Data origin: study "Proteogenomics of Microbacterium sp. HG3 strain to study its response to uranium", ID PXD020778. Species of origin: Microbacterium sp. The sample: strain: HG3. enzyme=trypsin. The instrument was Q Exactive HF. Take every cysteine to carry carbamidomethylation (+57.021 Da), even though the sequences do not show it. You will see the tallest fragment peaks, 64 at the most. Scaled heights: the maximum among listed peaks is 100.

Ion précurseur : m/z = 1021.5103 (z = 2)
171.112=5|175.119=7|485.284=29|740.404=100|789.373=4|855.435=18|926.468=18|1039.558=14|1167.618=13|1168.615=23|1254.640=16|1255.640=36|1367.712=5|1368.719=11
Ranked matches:
1. AVSDSSQLSGALADPSAPAAAR: 90%
Elemental formula: C84H140N26O33 | Precursor mass error: -0.8 ppm | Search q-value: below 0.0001
Peak annotations:
740.404 y8
485.284 y5
926.468 y10
855.435 y9
1254.640 y14
1039.558 y11
1167.618 y13
175.119 y1
1367.712 y15
171.112 b2